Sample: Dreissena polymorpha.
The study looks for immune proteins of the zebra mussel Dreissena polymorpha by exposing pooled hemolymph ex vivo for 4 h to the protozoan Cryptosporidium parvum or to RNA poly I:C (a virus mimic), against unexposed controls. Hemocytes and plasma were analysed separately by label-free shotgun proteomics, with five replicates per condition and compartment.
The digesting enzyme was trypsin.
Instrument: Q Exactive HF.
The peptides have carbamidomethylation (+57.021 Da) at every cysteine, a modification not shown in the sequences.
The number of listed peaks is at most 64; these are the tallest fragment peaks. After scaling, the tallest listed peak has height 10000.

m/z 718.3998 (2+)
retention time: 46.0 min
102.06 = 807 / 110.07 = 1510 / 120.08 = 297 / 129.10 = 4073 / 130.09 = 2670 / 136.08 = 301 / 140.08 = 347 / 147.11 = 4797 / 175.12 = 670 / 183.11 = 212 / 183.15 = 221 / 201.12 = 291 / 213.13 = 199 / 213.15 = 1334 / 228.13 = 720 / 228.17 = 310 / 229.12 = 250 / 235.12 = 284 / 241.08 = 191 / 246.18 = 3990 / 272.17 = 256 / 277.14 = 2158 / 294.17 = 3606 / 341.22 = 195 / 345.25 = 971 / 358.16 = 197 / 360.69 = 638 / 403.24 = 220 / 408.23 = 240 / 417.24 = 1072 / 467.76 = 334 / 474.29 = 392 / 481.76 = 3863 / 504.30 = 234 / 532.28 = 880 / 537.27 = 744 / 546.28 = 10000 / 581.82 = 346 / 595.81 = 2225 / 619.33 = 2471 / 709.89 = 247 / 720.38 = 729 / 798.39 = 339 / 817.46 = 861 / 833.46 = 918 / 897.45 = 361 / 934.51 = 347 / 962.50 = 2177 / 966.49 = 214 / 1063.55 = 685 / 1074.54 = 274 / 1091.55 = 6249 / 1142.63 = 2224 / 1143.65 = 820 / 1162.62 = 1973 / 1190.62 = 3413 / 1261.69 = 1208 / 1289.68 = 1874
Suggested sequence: HRPIDTLEEVVK
Estimated probability: 99%
Modified residues: none
Calculated monoisotopic mass: 1434.7831 Da
Precursor error: +1.4 ppm
Intensity explained: 89%
Backbone bonds with an ion: 9 of 11
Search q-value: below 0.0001
From protein: Malic enzyme NAD-binding domain-containing protein (DPMN_050874, A0A9D4CIQ5)
Residues the ladder does not order: H1-R2, P3-I4
Ion assignments:
imm. E: 102.06
imm. H: 110.07
y1-H2O: 129.10
y1-NH3: 130.09
y1: 147.11
internal ID-CO: 201.12
y2-H2O: 228.17
internal ID: 229.12
y2: 246.18
b2-NH3: 277.14
b2: 294.17
y3: 345.25
internal EEV: 358.16
b6^2: 360.69
b7-H2O^2: 408.23
b7^2: 417.24
y4: 474.29
b8^2: 481.76
b4: 504.30
b9-H2O^2: 537.27
b9^2: 546.28
b10^2: 595.81
b5: 619.33
precursor-NH3^2: 709.89
b6: 720.38
y7: 817.46
b7: 833.46
a8: 934.51
b8: 962.50
a9: 1063.55
b9: 1091.55
y10: 1142.63
a10: 1162.62
b10: 1190.62
a11: 1261.69
b11: 1289.68